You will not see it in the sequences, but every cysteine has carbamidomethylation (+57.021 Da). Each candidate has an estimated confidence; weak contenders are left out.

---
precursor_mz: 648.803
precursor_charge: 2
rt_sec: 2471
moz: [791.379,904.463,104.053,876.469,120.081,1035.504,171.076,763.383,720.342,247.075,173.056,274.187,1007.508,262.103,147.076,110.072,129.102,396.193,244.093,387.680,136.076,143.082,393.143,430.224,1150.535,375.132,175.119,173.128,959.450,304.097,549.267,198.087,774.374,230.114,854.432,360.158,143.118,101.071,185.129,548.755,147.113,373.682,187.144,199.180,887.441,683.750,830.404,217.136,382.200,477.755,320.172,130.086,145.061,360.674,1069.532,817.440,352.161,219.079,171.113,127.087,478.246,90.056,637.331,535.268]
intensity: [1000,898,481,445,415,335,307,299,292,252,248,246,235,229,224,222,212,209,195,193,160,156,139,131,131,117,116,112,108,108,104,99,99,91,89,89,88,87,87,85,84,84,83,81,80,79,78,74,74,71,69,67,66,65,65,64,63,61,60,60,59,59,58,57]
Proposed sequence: YRGTAGNALMDGA
ID confidence: 0.99
Lower-ranked matches: none found
PTMs: none; Chemical formula: C53H85N17O19S; Calculated mass: 1295.5928 Da; Matched intensity: 65%; Cleavages seen: 8 of 12; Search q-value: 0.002; Protein: Fibrinogen beta chain (FGB, P02675); Protein positions: 375-387; Observed mass: 1295.591 Da; Specificity: one end was not made by the enzyme; Residues whose order the peaks leave open: Y1-R2, G3-T4, A5-N7
Peaks accounted for: [(791.379, "b8"), (904.463, "b9"), (104.053, "imm. M"), (876.469, "a9"), (1035.504, "b10"), (763.383, "a8"), (720.342, "b7"), (247.075, "internal MD"), (173.056, "internal DG"), (1007.508, "a10"), (262.103, "y3"), (147.076, "y2"), (396.193, "b8^2+"), (244.093, "y3-H2O"), (387.680, "b8-NH3^2+"), (136.076, "imm. Y"), (393.143, "y4"), (1150.535, "b11"), (375.132, "y4-H2O"), (304.097, "internal MDG"), (230.114, "internal GTA"), (360.158, "internal LMD"), (185.129, "internal AL"), (887.441, "b9-NH3"), (320.172, "b2"), (145.061, "internal DG-CO"), (360.674, "b7^2+"), (352.161, "b7-NH3^2+"), (219.079, "internal MD-CO"), (478.246, "b4"), (90.056, "y1")]

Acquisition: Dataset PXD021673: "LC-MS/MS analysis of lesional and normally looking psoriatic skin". This one is from Homo sapiens. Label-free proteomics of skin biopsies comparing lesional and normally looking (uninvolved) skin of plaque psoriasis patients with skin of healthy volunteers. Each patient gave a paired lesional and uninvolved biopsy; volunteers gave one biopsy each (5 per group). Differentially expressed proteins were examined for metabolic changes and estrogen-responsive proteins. Sample conditions: material: healthy skin; clinical group: healthy volunteer. For digestion, trypsin was used. Instrument: Q Exactive, HCD.